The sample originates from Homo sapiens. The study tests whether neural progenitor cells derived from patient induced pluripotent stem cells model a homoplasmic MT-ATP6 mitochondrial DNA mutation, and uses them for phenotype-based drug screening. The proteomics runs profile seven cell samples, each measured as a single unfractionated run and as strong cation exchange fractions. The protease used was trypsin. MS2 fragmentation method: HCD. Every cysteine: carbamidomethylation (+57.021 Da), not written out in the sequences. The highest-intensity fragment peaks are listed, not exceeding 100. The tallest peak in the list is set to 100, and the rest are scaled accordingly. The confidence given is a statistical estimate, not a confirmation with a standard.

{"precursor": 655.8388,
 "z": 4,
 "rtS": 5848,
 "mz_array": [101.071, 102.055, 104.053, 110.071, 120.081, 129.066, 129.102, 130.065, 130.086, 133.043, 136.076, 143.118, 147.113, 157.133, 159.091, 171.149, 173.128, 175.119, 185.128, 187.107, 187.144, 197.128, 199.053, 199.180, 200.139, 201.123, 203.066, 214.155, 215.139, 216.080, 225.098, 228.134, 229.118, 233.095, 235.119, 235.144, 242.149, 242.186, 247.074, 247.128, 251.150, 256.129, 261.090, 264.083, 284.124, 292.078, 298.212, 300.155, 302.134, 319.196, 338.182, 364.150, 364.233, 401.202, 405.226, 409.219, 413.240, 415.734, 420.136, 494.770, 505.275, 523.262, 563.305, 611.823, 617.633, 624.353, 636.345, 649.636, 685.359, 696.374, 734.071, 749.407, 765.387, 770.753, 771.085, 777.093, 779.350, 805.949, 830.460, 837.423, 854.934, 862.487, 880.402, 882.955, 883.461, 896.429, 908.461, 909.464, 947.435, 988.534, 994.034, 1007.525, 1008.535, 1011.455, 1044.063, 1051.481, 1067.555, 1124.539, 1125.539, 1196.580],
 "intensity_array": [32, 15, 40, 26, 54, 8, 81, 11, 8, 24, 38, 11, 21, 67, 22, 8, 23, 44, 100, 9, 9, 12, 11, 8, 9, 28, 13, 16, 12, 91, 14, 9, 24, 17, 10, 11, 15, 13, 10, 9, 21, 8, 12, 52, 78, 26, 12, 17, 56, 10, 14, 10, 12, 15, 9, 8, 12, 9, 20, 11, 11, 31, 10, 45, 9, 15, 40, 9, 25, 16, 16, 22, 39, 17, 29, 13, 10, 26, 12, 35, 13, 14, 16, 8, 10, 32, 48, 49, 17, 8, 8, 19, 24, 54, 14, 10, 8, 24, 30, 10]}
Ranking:
  CMQLTDFILKFPHSAHQKYVR selected as M+1: 90%
Formula: C119H183N33O30S2
Calculated mass: 2618.3250 Da
Matched intensity: 27%
From protein: Large ribosomal subunit protein eL14 (RPL14, P50914)
Position in protein: 54-74
Taxon: Homo sapiens
Neutral mass: 2619.326 Da (M+1 peak)
Annotation:
| m/z | ion |
|---|---|
| 120.081 | Imm-F |
| 264.083 | a2 |
| 611.823 | y10 2+ |
| 175.119 | y1 |
| 104.053 | Imm-M |
| 136.076 | Imm-Y |
| 101.071 | Imm-Q |
| 292.078 | b2 |
| 110.071 | Imm-H |
| 805.949 | y13 2+ |
| 685.359 | y11 2+ |
| 133.043 | a1 |
| 749.407 | y12 2+ |
| 420.136 | b3 |
| 734.071 | y18 3+ |
| 696.374 | y17 3+ |
| 624.353 | y15 3+ |
| 862.487 | y14 2+ |
| 1044.063 | y17 2+ |
| 830.460 | y6 |
| 494.770 | y8 2+ |
| 563.305 | y9 2+ |
| 364.150 | int. TDF |
| 415.734 | y6 2+ |
| 988.534 | y8 |